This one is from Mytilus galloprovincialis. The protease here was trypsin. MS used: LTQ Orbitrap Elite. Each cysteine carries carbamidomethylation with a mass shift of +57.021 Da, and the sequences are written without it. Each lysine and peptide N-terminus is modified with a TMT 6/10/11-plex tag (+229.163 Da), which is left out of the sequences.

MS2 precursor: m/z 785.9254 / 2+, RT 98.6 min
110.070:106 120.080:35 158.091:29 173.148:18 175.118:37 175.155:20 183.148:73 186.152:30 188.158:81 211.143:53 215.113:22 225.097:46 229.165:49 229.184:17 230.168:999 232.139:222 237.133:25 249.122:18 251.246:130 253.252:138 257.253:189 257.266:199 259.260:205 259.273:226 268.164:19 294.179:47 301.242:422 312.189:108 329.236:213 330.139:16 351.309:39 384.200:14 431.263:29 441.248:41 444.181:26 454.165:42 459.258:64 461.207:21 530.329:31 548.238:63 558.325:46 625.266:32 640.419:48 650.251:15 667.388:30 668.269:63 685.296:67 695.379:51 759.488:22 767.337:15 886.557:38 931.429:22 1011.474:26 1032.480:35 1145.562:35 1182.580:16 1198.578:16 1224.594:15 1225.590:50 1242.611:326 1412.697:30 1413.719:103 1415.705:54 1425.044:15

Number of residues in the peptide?
Its length is 12 residues.

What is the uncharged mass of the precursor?
1569.836 Da, obtained as 2 × (m/z − 1.00728).

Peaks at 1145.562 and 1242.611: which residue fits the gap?
Peak-to-peak difference 97.049; matches proline (P), residue mass 97.053.

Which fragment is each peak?
175.118 is y1 +R, 232.139 is y2 +G, 461.207 is y4 +ND, 548.238 is y5 +S, 685.296 is y6 +H, 931.429 is y8 +FV, 1032.480 is y9 +T, 1145.562 is y10 +L, 1242.611 is y11 +P, 329.236 is b1 +V, 640.419 is b4 +PLT, 886.557 is b6 +FV, 158.091 is y1-NH3, 215.113 is y2-NH3, 330.139 is y3-NH3, 444.181 is y4-NH3, 668.269 is y6-NH3, 767.337 is y7-NH3, 1224.594 is y11-H2O, 1225.590 is y11-NH3, 301.242 is a1, 294.179 is internal-PLT-H2O, 312.189 is internal-PLT, 384.200 is internal-FVH, 454.165 is internal-HSND, 459.258 is internal-PLTF, 558.325 is internal-PLTFV, 695.379 is internal-PLTFVH, 110.070 is imm(H), 120.080 is imm(F), 230.168 is intact tag

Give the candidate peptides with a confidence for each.
VPLTFVHSNDGR
Conf.: almost certain, 99%

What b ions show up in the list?
b1, b4 and b6.

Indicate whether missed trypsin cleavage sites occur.
It has none.

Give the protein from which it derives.
Vitellogenin domain-containing protein (MGAL_10B076141, A0A8B6HLJ4), residues 299 to 310 (not unique: other genes encoding it, 1).

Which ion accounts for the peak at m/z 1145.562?
m/z 1145.562 represents y10, namely the last 10 residues (LTFVHSNDGR), charge 1+.